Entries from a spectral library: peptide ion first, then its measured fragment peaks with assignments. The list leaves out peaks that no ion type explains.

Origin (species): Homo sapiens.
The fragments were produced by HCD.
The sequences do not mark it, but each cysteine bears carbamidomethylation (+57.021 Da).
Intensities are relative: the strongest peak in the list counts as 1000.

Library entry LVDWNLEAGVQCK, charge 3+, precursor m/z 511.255
> 101.071 (213) <Imm-Q>
> 102.055 (1000) <Imm-E>
> 129.102 (828) <y1-H2O>
> 130.086 (254) <y1-NH3>
> 147.112 (376) <y1>
> 159.091 (435) <Imm-W>
> 185.164 (653) <a2>
> 200.139 (166) <int(NL-CO)>
> 213.159 (252) <b2>
> 228.134 (323) <int(NL)>
> 274.118 (348) <int(DW-CO)>
> 301.128 (143) <int(WN)>
> 302.112 (451) <int(DW)>
> 307.142 (813) <y2>
> 328.186 (271) <b3>
> 416.155 (349) <int(DWN)>
> 418.174 (544) <y3-NH3>
> 435.201 (307) <y3>
> 529.240 (200) <int(DWNL)>
> 534.273 (163) <y4>
> 591.290 (746) <y5>
> 628.305 (288) <b5>
> 662.327 (930) <y6>
> 741.389 (142) <b6>
> 773.352 (141) <y7-H2O>
Certainty: 0.99

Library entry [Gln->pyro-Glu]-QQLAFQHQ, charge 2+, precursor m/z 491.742
> 110.072 (284) <Imm-H>
> 120.081 (405) <Imm-F>
> 129.066 (255) <y1-H2O>
> 147.077 (150) <y1>
> 212.104 (159) <a2>
> 240.099 (867) <b2>
> 266.126 (204) <y2-H2O>
> 284.136 (1000) <y2>
> 325.188 (334) <a3>
> 353.183 (926) <b3>
> 394.185 (203) <y3-H2O>
> 395.169 (296) <y3-NH3>
> 412.194 (91) <y3>
> 413.194 (266) <int(FQH)>
> 424.223 (123) <b4>
> 484.231 (102) <int(AFQH)>
> 559.264 (490) <y4>
> 630.302 (478) <y5>
> 743.386 (111) <y6>
Certainty: 0.99

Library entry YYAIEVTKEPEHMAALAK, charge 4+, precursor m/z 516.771
> 110.072 (71) <Imm-H>
> 129.103 (216) <y1-H2O>
> 130.087 (97) <y1-NH3>
> 136.076 (1000) <Imm-Y>
> 147.113 (123) <y1>
> 157.134 (253) <int(AI-CO)>
> 185.129 (122) <int(AI)>
> 201.124 (57) <y2-NH3>
> 207.113 (107) <int(YA-CO)>
> 218.151 (74) <y2>
> 230.151 (103) <int(TK)>
> 235.109 (98) <int(YA)>
> 243.135 (67) <int(IE)>
> 299.140 (396) <a2>
> 314.172 (62) <int(AIE)>
> 327.135 (55) <b2>
> 473.310 (66) <y5>
> 484.256 (46) <y9++>
> 539.775 (47) <y10-H2O++>
> 604.354 (66) <y6>
> 612.825 (56) <y11++>
> 663.350 (105) <y12++>
> 712.887 (76) <y13++>
> 713.387 (85) <y13++ 13C>
> 741.411 (48) <y7>
> 768.398 (51) <y14-H2O++>
> 768.901 (56) <y14-H2O++ 13C>
> 777.405 (150) <y14++>
> 967.506 (221) <y9>
> 1096.548 (71) <y10>
Certainty: 0.99

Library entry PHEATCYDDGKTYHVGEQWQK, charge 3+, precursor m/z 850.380
> 110.072 (308) <Imm-H>
> 129.102 (208) <y1-H2O>
> 130.086 (45) <y1-NH3>
> 136.076 (112) <Imm-Y>
> 147.113 (100) <y1>
> 159.092 (138) <Imm-W>
> 207.124 (161) <a2>
> 235.119 (1000) <b2>
> 257.161 (87) <y2-H2O>
> 258.144 (135) <y2-NH3>
> 267.110 (156) <int(HE)>
> 275.171 (91) <y2>
> 364.162 (151) <b3>
> 435.199 (40) <b4>
> 461.251 (84) <y3>
> 730.869 (89) <y12++>
> 775.376 (224) <y6>
> 874.439 (174) <y7>
> 974.365 (47) <b8>
> 1007.435 (41) <y16++>
> 1011.500 (150) <y8>
> 1158.000 (91) <y19++>
> 1174.549 (81) <y9>
> 1275.589 (97) <y10>
Certainty: 0.99

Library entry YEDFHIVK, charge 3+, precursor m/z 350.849
> 110.072 (232) <Imm-H>
> 120.082 (166) <Imm-F>
> 129.103 (248) <y1-H2O>
> 130.087 (238) <y1-NH3>
> 136.077 (1000) <Imm-Y>
> 147.114 (221) <y1>
> 223.157 (91) <int(HI-CO)>
> 246.183 (118) <y2>
> 248.667 (42) <y4++>
> 251.152 (124) <int(HI)>
> 257.141 (40) <int(FH-CO)>
> 265.120 (121) <a2>
> 285.136 (135) <int(FH)>
> 322.201 (42) <y5++>
> 359.267 (94) <y3>
> 398.221 (122) <int(FHI)>
> 400.165 (121) <int(DFH)>
> 435.233 (38) <y7-H2O++>
> 496.328 (79) <y4>
> 529.206 (37) <int(EDFH)>
Certainty: 0.99